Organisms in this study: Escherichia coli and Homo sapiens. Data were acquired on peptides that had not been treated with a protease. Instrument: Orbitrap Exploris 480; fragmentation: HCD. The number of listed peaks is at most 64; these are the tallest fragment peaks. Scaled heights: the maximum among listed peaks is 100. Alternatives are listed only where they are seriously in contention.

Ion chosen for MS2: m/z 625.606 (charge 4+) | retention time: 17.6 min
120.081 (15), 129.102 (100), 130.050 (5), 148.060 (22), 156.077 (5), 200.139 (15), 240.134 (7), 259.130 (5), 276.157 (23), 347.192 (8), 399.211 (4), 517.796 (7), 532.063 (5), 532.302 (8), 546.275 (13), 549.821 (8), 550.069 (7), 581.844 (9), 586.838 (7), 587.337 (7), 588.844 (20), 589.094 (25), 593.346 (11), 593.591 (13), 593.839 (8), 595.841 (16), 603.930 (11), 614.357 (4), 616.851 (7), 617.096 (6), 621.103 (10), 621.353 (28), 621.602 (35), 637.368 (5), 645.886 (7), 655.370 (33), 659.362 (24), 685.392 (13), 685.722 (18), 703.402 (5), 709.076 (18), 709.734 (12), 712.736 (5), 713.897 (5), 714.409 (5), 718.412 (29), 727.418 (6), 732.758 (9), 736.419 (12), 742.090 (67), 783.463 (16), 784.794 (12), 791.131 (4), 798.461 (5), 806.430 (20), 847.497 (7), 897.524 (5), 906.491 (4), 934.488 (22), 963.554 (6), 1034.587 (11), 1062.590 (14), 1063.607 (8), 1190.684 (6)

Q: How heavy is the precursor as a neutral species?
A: The calculation (m/z − 1.00728) × 4 returns 2498.395 Da.

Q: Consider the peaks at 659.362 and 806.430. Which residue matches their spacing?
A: Measured gap 147.068 versus residue mass 147.068: a match to phenylalanine (F).

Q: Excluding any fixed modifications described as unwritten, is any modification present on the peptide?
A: The answer is no.

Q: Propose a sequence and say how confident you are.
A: NRQFLFQKKHVGRSKAQVAKE
Confidence in the match: high, 99%

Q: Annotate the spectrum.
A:
| m/z | ion |
|---|---|
| 120.08 | Imm-F |
| 130.05 | y1-H2O |
| 148.06 | y1 |
| 200.14 | internal KA |
| 259.13 | y2-NH3 |
| 276.16 | y2 |
| 347.19 | y3 |
| 399.21 | b3 |
| 546.28 | b4 |
| 586.84 | y11²⁺ |
| 587.34 | b9-NH3²⁺ |
| 595.84 | b9²⁺ |
| 614.36 | y16³⁺ |
| 621.10 | p-H2O⁴⁺ |
| 621.35 | p-NH3⁴⁺ |
| 621.60 | p-NH3⁴⁺ M+1 |
| 655.37 | y12²⁺ |
| 659.36 | b5 |
| 685.39 | b17³⁺ |
| 685.72 | b17³⁺ M+1 |
| 713.90 | b11²⁺ |
| 718.41 | b18³⁺ |
| 742.09 | b19³⁺ |
| 783.46 | y14²⁺ |
| 784.79 | b20³⁺ |
| 806.43 | b6 |
| 847.50 | y15²⁺ |
| 906.49 | a7 |
| 934.49 | b7 |
| 963.55 | b16²⁺ |
| 1034.59 | a8 |
| 1062.59 | b8 |
| 1190.68 | b9 |

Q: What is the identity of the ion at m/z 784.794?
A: Ion b20³⁺ is the peak at m/z 784.794: the first 20 residues (NRQFLFQKKHVGRSKAQVAK), charge 3+.

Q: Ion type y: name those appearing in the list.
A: y1, y2, y3, y11, y12, y14, y15 and y16.

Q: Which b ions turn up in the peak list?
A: b3, b4, b5, b6, b7, b8, b9, b11, b16, b17, b18, b19 and b20.

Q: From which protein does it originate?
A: SUMO-activating enzyme subunit 2 (UBA2, Q9UBT2, Homo sapiens), residues 58 to 78.